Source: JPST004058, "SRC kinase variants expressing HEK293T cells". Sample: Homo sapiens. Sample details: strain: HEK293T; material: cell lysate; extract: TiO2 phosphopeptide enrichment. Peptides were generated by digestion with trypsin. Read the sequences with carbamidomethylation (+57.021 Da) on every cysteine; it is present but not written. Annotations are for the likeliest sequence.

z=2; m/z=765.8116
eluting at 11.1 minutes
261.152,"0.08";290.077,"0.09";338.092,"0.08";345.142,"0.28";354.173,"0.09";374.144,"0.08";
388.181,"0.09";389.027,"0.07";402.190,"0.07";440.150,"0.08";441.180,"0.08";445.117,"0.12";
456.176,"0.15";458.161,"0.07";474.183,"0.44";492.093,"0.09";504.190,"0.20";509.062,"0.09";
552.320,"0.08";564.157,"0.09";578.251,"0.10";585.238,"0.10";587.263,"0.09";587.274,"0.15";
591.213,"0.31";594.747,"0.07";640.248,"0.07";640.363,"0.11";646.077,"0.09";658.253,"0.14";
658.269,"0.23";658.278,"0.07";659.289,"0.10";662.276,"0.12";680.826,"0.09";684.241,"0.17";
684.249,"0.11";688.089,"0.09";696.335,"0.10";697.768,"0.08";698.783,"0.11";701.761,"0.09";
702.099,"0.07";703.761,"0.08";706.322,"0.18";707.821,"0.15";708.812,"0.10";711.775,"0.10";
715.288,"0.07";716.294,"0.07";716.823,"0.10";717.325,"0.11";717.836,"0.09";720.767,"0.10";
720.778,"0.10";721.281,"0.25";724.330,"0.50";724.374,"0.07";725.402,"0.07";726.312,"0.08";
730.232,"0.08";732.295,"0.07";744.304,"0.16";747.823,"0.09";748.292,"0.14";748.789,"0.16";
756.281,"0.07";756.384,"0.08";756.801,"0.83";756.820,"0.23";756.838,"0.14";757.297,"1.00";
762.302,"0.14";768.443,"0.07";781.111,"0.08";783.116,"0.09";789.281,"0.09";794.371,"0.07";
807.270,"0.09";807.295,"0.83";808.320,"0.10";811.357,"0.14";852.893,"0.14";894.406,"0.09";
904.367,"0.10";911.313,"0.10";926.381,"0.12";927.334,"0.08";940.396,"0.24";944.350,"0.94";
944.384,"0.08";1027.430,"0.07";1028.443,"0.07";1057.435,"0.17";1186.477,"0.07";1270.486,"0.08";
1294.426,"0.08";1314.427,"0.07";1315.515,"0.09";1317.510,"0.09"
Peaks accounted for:
y2 +NK: 261.152
y3 +Y(ph): 504.190
y4 +S: 591.213
y6 +SE: 807.295
y7 +H: 944.350
y8 +I: 1057.435
y9 +E: 1186.477
y10 +E: 1315.515
y10²⁺: 658.269
y11²⁺ +N: 715.288
b3 +TNE: 345.142
b4 +E: 474.183
b5 +I: 587.263
b6 +H: 724.330
b7 +S: 811.357
b8 +E: 940.396
b9 +S: 1027.430
b10 +Y(ph): 1270.486
y6-H2O: 789.281
y7-NH3: 927.334
y9-NH3²⁺: 585.238
b4-H2O: 456.176
b6-H2O: 706.322
b11-NH3²⁺: 684.241
a6: 696.335
precursor-H3PO4²⁺: 716.823
precursor-H2O²⁺: 756.801
precursor-NH3²⁺: 757.297
precursor-H3PO4²⁺ 13C: 717.325
Best hit: TNEEIHSESY(ph)NK [0.99]
Calculated mass: 1529.6035 Da
Explained intensity: 52%
Bond coverage: 10 of 11
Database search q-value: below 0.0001
Species: Homo sapiens
Precursor neutral mass: 1529.609 Da
Stretches of unproven order: N11-K12